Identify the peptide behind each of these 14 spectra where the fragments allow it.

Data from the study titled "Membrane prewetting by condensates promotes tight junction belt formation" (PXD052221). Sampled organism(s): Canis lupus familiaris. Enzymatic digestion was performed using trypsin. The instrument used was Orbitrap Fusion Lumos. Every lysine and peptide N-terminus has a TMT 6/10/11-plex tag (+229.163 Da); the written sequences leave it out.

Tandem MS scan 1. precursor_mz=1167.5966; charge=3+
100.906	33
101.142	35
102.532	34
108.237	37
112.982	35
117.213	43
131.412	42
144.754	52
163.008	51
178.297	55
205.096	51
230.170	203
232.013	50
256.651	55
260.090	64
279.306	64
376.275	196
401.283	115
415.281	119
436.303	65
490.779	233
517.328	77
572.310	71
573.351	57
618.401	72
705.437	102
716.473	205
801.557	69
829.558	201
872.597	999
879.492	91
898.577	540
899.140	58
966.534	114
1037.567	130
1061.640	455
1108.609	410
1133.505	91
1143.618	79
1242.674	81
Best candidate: none found
Measured neutral mass: 3499.768 Da

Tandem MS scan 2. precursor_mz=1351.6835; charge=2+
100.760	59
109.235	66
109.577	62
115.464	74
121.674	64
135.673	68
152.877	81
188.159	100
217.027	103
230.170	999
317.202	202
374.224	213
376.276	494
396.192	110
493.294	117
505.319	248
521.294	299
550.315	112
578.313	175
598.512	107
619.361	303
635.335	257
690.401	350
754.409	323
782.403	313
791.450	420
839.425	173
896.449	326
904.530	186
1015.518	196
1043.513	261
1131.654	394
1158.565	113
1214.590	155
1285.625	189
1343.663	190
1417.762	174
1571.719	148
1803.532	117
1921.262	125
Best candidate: no confident match
Measured neutral mass: 2701.352 Da

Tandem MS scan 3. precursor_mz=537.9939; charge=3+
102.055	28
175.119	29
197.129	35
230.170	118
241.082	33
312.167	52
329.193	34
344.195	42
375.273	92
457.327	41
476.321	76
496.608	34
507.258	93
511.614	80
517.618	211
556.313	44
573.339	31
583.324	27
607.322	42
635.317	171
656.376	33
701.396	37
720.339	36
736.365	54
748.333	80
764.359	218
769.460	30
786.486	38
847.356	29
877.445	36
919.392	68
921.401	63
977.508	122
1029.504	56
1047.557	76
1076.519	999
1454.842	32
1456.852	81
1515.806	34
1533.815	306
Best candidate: TKGQESFK
Conf.: 60%
Measured neutral mass: 1610.960 Da
Peak identities:
102.055	28	imm E
175.119	29	n/a
197.129	35	n/a
230.170	118	intact tag
241.082	33	n/a
312.167	52	n/a
329.193	34	n/a
344.195	42	n/a
375.273	92	n/a
457.327	41	n/a
476.321	76	n/a
496.608	34	n/a
507.258	93	n/a
511.614	80	n/a
517.618	211	n/a
556.313	44	n/a
573.339	31	n/a
583.324	27	n/a
607.322	42	n/a
635.317	171	n/a
656.376	33	n/a
701.396	37	n/a
720.339	36	n/a
736.365	54	n/a
748.333	80	n/a
764.359	218	n/a
769.460	30	n/a
786.486	38	n/a
847.356	29	n/a
877.445	36	n/a
919.392	68	n/a
921.401	63	n/a
977.508	122	n/a
1029.504	56	n/a
1047.557	76	n/a
1076.519	999	n/a
1454.842	32	n/a
1456.852	81	n/a
1515.806	34	n/a
1533.815	306	n/a

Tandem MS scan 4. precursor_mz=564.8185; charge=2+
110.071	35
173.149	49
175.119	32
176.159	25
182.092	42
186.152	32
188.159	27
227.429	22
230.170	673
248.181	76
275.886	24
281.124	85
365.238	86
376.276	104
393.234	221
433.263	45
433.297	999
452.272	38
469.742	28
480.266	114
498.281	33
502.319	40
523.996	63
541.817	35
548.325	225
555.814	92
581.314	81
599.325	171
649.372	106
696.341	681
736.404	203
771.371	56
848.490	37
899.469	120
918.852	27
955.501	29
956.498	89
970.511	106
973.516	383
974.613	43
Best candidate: no peptide assigned
Measured neutral mass: 1127.622 Da

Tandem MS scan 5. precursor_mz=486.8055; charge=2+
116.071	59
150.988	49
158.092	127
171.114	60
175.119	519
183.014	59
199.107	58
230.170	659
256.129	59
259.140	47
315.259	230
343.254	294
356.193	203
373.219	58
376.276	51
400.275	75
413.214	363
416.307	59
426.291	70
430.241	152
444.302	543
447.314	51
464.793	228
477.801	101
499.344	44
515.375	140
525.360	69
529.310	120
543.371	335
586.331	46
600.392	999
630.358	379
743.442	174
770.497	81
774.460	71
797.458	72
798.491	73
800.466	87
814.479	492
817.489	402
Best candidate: LTVGPTR
Conf.: 80%
Measured neutral mass: 971.596 Da
Peak identities:
116.071	59	n/a
150.988	49	n/a
158.092	127	y1-NH3+
171.114	60	int(PT-CO)
175.119	519	y1+
183.014	59	n/a
199.107	58	int(PT)
230.170	659	intact tag
256.129	59	int(GPT)
259.140	47	y2-NH3+
315.259	230	a1+
343.254	294	b1+
356.193	203	y3-NH3+
373.219	58	y3+
376.276	51	n/a
400.275	75	n/a
413.214	363	y4-NH3+
416.307	59	a2+
426.291	70	b2-H2O+
430.241	152	y4+
444.302	543	b2+
447.314	51	n/a
464.793	228	n/a
477.801	101	p-H2O++
499.344	44	n/a
515.375	140	a3+
525.360	69	b3-H2O+
529.310	120	y5+
543.371	335	b3+
586.331	46	n/a
600.392	999	b4+
630.358	379	y6+
743.442	174	n/a
770.497	81	a6+
774.460	71	n/a
797.458	72	n/a
798.491	73	b6+
800.466	87	n/a
814.479	492	n/a
817.489	402	n/a

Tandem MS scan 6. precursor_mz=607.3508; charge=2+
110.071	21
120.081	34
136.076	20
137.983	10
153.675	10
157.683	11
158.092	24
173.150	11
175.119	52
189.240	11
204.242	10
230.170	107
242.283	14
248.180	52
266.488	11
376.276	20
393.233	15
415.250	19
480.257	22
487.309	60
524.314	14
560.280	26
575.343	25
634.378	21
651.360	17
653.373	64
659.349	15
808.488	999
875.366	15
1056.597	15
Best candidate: not identified
Measured neutral mass: 1212.687 Da

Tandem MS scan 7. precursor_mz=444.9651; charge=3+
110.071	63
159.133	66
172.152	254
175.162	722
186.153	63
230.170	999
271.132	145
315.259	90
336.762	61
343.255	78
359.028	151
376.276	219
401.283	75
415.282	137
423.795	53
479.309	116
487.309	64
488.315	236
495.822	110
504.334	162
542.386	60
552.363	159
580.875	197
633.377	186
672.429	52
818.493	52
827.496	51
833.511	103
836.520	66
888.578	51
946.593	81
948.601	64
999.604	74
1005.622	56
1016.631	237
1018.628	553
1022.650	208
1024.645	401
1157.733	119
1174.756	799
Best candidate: no confident match
Measured neutral mass: 1331.873 Da

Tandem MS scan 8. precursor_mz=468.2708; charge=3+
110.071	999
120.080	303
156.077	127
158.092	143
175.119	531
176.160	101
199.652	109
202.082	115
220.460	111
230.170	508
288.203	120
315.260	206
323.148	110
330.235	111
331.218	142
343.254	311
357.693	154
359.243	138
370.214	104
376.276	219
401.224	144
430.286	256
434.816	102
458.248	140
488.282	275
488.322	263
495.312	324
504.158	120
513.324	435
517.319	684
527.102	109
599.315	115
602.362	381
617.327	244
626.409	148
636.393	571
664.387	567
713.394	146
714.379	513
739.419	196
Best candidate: LSSFHNSILR
Conf.: 95%
Monoisotopic mass: 1401.7931 Da | Measured neutral mass: 1401.791 Da
Peak identities:
110.071	999	imm H
120.080	303	imm F
156.077	127	n/a
158.092	143	y1-NH3+
175.119	531	y1+
176.160	101	n/a
199.652	109	n/a
202.082	115	int(NS)
220.460	111	n/a
230.170	508	intact tag
288.203	120	y2+
315.260	206	a1+
323.148	110	n/a
330.235	111	n/a
331.218	142	n/a
343.254	311	b1+
357.693	154	n/a
359.243	138	n/a
370.214	104	y6++
376.276	219	n/a
401.224	144	b5++
430.286	256	b2+
434.816	102	n/a
458.248	140	b6++
488.282	275	n/a
488.322	263	y4+
495.312	324	n/a
504.158	120	n/a
513.324	435	n/a
517.319	684	b3+
527.102	109	n/a
599.315	115	n/a
602.362	381	y5+
617.327	244	n/a
626.409	148	n/a
636.393	571	a4+
664.387	567	b4+
713.394	146	n/a
714.379	513	n/a
739.419	196	y6+

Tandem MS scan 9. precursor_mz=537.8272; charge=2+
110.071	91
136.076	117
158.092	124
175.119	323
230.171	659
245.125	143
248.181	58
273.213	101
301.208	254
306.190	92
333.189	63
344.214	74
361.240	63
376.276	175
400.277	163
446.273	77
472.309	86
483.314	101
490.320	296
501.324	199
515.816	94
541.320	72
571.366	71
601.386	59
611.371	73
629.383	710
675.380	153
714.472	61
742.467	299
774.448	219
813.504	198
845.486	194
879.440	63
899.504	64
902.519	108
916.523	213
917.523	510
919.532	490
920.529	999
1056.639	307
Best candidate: ASQILASR
Conf.: 85%
Monoisotopic mass: 1073.6396 Da | Measured neutral mass: 1073.640 Da
Peak identities:
110.071	91	n/a
136.076	117	n/a
158.092	124	y1-NH3+
175.119	323	y1+
230.171	659	intact tag
245.125	143	y2-NH3+
248.181	58	n/a
273.213	101	a1+
301.208	254	b1+
306.190	92	n/a
333.189	63	y3+
344.214	74	y6++
361.240	63	n/a
376.276	175	n/a
400.277	163	n/a
446.273	77	y4+
472.309	86	n/a
483.314	101	n/a
490.320	296	n/a
501.324	199	n/a
515.816	94	n/a
541.320	72	n/a
571.366	71	n/a
601.386	59	a4+
611.371	73	b4-H2O+
629.383	710	b4+
675.380	153	n/a
714.472	61	a5+
742.467	299	b5+
774.448	219	y7+
813.504	198	b6+
845.486	194	n/a
879.440	63	n/a
899.504	64	n/a
902.519	108	n/a
916.523	213	n/a
917.523	510	n/a
919.532	490	n/a
920.529	999	n/a
1056.639	307	n/a

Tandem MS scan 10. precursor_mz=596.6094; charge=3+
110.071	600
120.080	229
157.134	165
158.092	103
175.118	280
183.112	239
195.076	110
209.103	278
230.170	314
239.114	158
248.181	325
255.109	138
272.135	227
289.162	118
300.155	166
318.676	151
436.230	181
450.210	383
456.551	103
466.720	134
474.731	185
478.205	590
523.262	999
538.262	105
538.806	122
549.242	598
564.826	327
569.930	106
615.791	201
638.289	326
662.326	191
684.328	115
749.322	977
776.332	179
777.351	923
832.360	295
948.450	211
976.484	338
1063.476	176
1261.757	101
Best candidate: unknown
Measured neutral mass: 1786.806 Da

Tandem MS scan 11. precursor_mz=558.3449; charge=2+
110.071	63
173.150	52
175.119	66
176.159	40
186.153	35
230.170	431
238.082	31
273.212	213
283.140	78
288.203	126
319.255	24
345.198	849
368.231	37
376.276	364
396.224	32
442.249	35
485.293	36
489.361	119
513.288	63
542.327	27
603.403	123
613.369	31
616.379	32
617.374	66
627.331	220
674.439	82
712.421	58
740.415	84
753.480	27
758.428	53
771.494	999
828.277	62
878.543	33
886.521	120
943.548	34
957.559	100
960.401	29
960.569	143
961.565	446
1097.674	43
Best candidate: no reliable match
Measured neutral mass: 1114.675 Da

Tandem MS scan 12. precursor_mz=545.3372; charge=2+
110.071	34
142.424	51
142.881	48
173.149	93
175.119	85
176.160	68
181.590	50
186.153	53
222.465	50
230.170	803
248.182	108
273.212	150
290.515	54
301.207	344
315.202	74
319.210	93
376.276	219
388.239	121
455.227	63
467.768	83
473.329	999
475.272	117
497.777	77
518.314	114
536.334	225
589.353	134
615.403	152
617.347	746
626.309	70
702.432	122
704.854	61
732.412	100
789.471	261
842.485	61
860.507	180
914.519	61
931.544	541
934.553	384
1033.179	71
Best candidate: ASSAAPK
Conf.: 70%
Measured neutral mass: 1088.660 Da
Peak identities:
110.071	34	n/a
142.424	51	n/a
142.881	48	n/a
173.149	93	n/a
175.119	85	n/a
176.160	68	n/a
181.590	50	n/a
186.153	53	n/a
222.465	50	n/a
230.170	803	intact tag
248.182	108	n/a
273.212	150	a1+
290.515	54	n/a
301.207	344	b1+
315.202	74	n/a
319.210	93	n/a
376.276	219	y1+
388.239	121	b2+
455.227	63	n/a
467.768	83	n/a
473.329	999	y2+
475.272	117	b3+
497.777	77	n/a
518.314	114	n/a
536.334	225	p-H2O++
589.353	134	a5+
615.403	152	y4+
617.347	746	b5+
626.309	70	n/a
702.432	122	y5+
704.854	61	n/a
732.412	100	n/a
789.471	261	y6+
842.485	61	n/a
860.507	180	n/a
914.519	61	n/a
931.544	541	n/a
934.553	384	n/a
1033.179	71	n/a

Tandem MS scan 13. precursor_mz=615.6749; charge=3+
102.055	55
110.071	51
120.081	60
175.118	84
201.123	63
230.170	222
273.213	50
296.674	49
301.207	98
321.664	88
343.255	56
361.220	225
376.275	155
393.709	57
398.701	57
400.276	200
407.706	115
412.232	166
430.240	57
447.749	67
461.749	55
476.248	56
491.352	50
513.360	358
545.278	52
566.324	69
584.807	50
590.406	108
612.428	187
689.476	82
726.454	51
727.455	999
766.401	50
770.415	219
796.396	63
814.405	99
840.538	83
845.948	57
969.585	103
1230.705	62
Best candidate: none found
Measured neutral mass: 1844.003 Da

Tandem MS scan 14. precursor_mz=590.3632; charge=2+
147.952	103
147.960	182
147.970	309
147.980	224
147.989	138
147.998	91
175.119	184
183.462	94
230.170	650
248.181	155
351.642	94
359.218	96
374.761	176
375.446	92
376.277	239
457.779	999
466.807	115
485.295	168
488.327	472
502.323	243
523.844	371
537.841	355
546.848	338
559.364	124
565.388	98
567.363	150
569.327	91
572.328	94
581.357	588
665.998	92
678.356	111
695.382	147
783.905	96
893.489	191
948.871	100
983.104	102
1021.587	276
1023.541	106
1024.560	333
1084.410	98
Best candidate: unassigned
Measured neutral mass: 1178.712 Da